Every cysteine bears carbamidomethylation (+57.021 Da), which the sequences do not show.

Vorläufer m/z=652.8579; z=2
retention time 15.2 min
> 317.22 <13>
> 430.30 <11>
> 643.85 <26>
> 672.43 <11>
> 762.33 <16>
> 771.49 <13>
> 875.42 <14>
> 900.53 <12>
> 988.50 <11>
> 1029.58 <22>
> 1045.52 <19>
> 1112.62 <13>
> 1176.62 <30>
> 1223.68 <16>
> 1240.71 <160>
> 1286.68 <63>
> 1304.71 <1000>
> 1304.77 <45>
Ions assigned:
m/z 317.22: y3
m/z 430.30: y4
m/z 672.43: y6
m/z 771.49: y7
m/z 900.53: y8
m/z 1029.58: y9
m/z 1176.62: y10
m/z 762.33: b6
m/z 875.42: b7
m/z 988.50: b8
m/z 1045.52: b9
m/z 1112.62: y10-CH4SO
m/z 1304.71: p
First choice: KM[Oxidation]EEVEIIGIK, fairly high, 90%
Calculated monoisotopic mass: 1303.7057 Da; Precursor mass error: -3.4 ppm; Bonds covered: 9 of 10; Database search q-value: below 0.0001; From protein: Elongation factor Tu (tuf, B2UQY9); Protein positions: 239-249; Species: Akkermansia muciniphila; Stretches of unproven order: I10-K11

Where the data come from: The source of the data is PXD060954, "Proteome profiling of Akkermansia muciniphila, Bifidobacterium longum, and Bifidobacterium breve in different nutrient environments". The sample comes from Akkermansia muciniphila ATCC BAA-835. The sample: strain: ATCC BAA-835; treatment: monoculture; medium: BHI base medium; material: cell pellet; time: 24 h. The protease used was trypsin. Recorded on timsTOF Pro.